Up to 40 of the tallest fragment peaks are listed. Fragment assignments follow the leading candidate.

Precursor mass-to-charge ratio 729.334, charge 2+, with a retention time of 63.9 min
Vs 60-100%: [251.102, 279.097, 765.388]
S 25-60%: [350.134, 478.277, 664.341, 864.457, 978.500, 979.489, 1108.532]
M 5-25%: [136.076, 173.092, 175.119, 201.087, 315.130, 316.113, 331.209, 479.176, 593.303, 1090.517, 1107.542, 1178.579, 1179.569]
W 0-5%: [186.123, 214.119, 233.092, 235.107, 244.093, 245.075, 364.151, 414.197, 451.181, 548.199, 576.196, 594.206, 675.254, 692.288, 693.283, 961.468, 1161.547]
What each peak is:
* 175.119 = y1+ +R
* 331.209 = y3+ +GV
* 478.277 = y4+ +F
* 593.303 = y5+ +D
* 664.341 = y6+ +A
* 765.388 = y7+ +T
* 864.457 = y8+ +V
* 979.489 = y9+ +N(deam)
* 1108.532 = y10+ +E
* 1179.569 = y11+ +A
* 279.097 = b2+ +DY
* 350.134 = b3+ +A
* 479.176 = b4+ +E
* 594.206 = b5+ +N(deam)
* 961.468 = y9-H2O+
* 1090.517 = y10-H2O+
* 1161.547 = y11-H2O+
* 576.196 = b5-H2O+
* 251.102 = a2+
* 451.181 = a4+
* 173.092 = TA internal
* 201.087 = AE internal
* 235.107 = YA internal
* 245.075 = EN(deam) internal
* 316.113 = AEN(deam) internal
* 364.151 = YAE internal
* 136.076 = imm Y
Top hit: DYAEN(deam)VTADFGVR - strong, 85% / DYAENVTADFGVR isolated at M+1 - very weak, 15%
Modifications: deamidation on N5
Calculated monoisotopic mass: 1456.6470 Da
Explained intensity: 88%
Source protein: Outer membrane porin (Pden_2763, A1B5Q3)
Location: 358-370
Species: Paracoccus denitrificans

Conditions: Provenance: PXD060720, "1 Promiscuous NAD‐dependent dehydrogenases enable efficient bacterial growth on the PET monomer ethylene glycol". The analysed material came from Paracoccus denitrificans SD1. Recorded for this sample: material: cells. Proteins were digested with trypsin. Data were collected with HCD fragmentation on Orbitrap Exploris 480.